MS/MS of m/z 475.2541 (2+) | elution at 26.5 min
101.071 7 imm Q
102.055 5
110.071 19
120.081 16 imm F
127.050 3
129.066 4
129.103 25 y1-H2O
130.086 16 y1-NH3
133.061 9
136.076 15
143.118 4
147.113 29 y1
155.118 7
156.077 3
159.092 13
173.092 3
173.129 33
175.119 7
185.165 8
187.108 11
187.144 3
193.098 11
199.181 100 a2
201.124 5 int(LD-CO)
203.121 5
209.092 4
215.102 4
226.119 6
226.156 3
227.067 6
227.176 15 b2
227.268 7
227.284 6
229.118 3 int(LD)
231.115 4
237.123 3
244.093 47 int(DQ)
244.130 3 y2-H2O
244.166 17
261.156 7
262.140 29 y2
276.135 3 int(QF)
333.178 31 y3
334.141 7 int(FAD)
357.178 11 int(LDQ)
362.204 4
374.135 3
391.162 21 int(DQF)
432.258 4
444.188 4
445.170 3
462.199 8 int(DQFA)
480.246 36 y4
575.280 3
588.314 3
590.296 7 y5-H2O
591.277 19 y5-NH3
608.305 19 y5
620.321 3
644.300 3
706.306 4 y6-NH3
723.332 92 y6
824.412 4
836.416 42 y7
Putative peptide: LLDQFADK 99%
Modified residues: none; Elemental formula: C43H68N10O14; Theoretical neutral mass: 948.4916 Da; Mass error: +2.1 ppm; Bonds covered: 7 of 7; Order taken from the database: none

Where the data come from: The peptides result from digestion with trypsin. The experiment used HCD for fragmentation.